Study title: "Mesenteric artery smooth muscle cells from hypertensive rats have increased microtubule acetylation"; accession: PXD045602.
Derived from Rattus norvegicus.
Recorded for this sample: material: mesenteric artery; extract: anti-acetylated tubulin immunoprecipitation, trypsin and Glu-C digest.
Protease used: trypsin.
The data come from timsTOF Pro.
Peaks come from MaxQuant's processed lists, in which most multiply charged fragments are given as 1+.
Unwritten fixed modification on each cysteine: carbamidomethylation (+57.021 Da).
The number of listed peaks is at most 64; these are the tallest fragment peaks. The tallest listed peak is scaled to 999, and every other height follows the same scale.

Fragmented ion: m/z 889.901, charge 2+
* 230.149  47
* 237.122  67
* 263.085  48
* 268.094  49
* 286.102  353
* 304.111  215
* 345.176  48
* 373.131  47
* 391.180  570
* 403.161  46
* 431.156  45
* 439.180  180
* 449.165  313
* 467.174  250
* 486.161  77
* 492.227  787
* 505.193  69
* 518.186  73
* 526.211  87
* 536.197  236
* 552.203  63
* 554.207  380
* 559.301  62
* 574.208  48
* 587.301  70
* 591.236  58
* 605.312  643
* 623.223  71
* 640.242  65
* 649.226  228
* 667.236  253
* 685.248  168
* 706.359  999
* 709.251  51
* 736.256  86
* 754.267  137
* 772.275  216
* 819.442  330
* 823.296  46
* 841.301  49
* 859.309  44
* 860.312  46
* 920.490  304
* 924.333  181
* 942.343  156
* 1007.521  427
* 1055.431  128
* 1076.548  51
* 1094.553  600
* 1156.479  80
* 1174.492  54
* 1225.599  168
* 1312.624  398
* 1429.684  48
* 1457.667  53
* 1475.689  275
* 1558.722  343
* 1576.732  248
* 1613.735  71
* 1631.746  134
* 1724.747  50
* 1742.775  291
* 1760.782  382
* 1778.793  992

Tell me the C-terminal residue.
Glutamate, symbol E.

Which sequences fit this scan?
DSTYSMSSTLTLTKDE (confidence 99%)

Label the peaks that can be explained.
263.085: y2
391.180: y3
492.227: y4
605.312: y5
706.359: y6
819.442: y7
920.490: y8
1007.521: y9
1094.553: y10
1225.599: y11
1312.624: y12
1475.689: y13
1576.732: y14
304.111: b3
467.174: b4
554.207: b5
685.248: b6
772.275: b7
859.309: b8
1174.492: b11
1631.746: b15
587.301: y5-H2O
1076.548: y10-H2O
1457.667: y13-H2O
1558.722: y14-H2O
286.102: b3-H2O
449.165: b4-H2O
536.197: b5-H2O
667.236: b6-H2O
754.267: b7-H2O
841.301: b8-H2O
942.343: b9-H2O
1055.431: b10-H2O
1156.479: b11-H2O
1613.735: b15-H2O
439.180: a4
526.211: a5
1778.793: parent
230.149: TK internal
345.176: TKD internal
860.312: b8 iso1

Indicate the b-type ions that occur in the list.
b3, b4, b5, b6, b7, b8, b11 and b15.

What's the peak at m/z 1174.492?
mz=1174.492; ion=b11; description=the first 11 residues (DSTYSMSSTLT), charge 1+